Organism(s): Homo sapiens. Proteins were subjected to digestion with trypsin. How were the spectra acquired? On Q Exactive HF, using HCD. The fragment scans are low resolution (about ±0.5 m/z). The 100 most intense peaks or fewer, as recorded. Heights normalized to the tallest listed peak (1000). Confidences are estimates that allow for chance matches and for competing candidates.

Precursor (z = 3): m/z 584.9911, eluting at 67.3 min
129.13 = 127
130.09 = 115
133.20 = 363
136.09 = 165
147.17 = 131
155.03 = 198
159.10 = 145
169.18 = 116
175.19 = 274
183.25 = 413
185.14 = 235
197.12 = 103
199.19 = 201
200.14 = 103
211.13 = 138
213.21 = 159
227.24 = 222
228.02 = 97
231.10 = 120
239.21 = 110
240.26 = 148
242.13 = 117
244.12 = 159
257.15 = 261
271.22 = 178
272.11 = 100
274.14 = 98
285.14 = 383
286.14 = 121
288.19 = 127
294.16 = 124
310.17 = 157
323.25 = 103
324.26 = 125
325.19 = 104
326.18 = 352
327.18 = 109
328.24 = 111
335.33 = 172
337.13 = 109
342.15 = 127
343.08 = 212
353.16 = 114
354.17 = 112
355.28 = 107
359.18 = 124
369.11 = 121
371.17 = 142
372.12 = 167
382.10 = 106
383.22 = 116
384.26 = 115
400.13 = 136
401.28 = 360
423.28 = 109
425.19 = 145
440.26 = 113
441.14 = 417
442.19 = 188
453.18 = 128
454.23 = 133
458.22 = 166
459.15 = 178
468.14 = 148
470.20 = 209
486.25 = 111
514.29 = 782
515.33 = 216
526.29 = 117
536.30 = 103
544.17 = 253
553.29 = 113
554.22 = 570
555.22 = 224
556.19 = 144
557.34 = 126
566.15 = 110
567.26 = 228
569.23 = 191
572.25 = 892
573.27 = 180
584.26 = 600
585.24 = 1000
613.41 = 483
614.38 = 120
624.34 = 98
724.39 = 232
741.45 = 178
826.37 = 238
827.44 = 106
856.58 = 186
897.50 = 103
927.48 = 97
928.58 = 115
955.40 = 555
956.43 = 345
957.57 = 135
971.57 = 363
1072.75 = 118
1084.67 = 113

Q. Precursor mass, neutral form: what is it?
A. Neutral mass: 1751.951 Da; formula: (m/z − 1.00728) × 3.

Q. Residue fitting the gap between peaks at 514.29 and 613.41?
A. Peak-to-peak difference 99.12; matches valine (V), residue mass 99.07.

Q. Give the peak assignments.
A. 175.19 = y1; 257.15 = a2; 285.14 = b2; 288.19 = y2; 335.33 = b6++; 372.12 = b3; 401.28 = y3; 441.14 = b4-H2O; 459.15 = b4; 486.25 = y8++; 514.29 = y4; 515.33 = y4 iso1; 554.22 = b5-H2O; 555.22 = b5-H2O iso1; 572.25 = b5; 573.27 = b5 iso1; 613.41 = y5; 614.38 = y5 iso1; 741.45 = y6; 856.58 = y7; 897.50 = b8; 971.57 = y8; 1084.67 = y9

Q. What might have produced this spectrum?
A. {"HFSSLPLDDQVILLR": 0.99}